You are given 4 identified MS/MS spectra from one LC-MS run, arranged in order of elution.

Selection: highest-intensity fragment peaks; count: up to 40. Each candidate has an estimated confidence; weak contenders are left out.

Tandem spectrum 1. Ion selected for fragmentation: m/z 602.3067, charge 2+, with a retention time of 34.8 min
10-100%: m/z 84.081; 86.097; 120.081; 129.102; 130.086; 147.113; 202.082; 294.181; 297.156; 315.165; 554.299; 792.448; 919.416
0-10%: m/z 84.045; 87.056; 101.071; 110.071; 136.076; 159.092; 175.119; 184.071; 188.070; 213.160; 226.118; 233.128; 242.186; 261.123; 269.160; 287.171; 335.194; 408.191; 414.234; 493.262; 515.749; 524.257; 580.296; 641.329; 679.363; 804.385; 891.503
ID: (carb)-IKDYSPYFK
Estimated confidence: confident
Peak annotations:
y1	147.11
y2	294.18
y4	554.30
y5	641.33
y6	804.39
y7	919.42
y8^2+	524.26
y1-17	130.09
y8-17^2+	515.75
a1	129.10
internal PY-28	233.13
internal PY	261.12
internal PYF	408.19
Imm-K-17	84.08
Imm-L/I	86.10
Imm-F	120.08
Imm-Y	136.08

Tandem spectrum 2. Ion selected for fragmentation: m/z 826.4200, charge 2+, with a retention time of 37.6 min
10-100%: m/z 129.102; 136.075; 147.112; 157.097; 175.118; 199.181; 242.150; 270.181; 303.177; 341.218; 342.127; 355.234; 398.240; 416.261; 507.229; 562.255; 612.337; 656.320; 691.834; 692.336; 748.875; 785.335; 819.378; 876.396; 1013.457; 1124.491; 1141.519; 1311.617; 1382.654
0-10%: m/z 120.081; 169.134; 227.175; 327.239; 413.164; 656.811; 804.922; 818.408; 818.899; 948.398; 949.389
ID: (carb)-LIAGIQHGC(cam)QDIGAR
Estimated confidence: confident
From protein: Inosine-5'-monophosphate dehydrogenase 1 (IMPDH1, P20839); Taxon: Homo sapiens
Peak annotations:
y1	175.12
y3	303.18
y4	416.26
y7	819.38
y8	876.40
y9	1013.46
y9^2+	507.23
y10	1141.52
y12	1311.62
y12^2+	656.32
y13	1382.65
y13^2+	691.83
b1	157.10
b2	270.18
b3	341.22
b4	398.24
y10-17	1124.49
y10-18^2+	562.26
a1	129.10
internal IQ	242.15
internal IAGI	355.23
y13^2+ isotope	692.34

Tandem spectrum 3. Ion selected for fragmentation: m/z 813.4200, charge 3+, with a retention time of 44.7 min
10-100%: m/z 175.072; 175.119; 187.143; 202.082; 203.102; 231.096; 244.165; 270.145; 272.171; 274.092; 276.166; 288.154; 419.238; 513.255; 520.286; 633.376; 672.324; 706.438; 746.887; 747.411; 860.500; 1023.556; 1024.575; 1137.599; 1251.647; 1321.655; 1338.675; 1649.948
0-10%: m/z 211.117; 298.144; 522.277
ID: NADLSLAKSSISNNYLNLTFPR
Estimated confidence: probable
From protein: [F-actin]-monooxygenase MICAL2 (MICAL2, O94851); Taxon: Homo sapiens
Peak annotations:
y1	175.12
y2	272.17
y3	419.24
y4	520.29
y5	633.38
y6	747.41
y7	860.50
y8	1023.56
y9	1137.60
y10	1251.65
y11	1338.68
y11-17	1321.66
internal SS	175.07
internal SN	202.08
internal SSI-18	270.15
internal SSI	288.15

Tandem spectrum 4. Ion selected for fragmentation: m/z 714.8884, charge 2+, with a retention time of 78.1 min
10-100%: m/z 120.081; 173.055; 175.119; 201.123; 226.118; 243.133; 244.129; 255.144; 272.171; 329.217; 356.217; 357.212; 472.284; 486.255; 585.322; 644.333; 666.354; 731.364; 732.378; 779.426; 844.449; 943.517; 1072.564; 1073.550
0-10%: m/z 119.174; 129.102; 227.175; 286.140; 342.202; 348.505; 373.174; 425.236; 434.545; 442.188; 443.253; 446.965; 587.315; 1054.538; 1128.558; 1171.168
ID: (carb)-SLLEVLSGDSLPR
Estimated confidence: confident
From protein: Plectin (PLEC, Q15149); Taxon: Homo sapiens
Peak annotations:
y1	175.12
y2	272.17
y4	472.28
y5	587.32
y6	644.33
y7	731.36
y8	844.45
y9	943.52
y10	1072.56
b2	244.13
b3	357.21
b4	486.26
b5	585.32
y2-17	255.14
b2-18	226.12
a3	329.22
internal GD	173.06
internal LS	201.12
internal LL	227.18
internal LE	243.13
internal LEV	342.20
internal LLE	356.22

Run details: This one is from Homo sapiens. Pilot study comparing proteomics quantification strategies (label-free, tandem mass tag labelling and data-independent acquisition) on lung squamous cell carcinomas and adjacent lung tissues. This dataset is the label-free arm: four tumour and four adjacent non-tumour tissue samples, each split into 12 basic reversed-phase fractions and injected in duplicate. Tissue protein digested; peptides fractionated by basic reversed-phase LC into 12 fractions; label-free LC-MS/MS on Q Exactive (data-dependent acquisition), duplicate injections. Experimental condition: material: lung tissue; clinical group: lung squamous cell carcinoma tumor; method: label-free LC-MS/MS, Q Exactive, basic reversed-phase fractionation; fraction: bRPLC fraction 09. Fragmentation was carried out by HCD.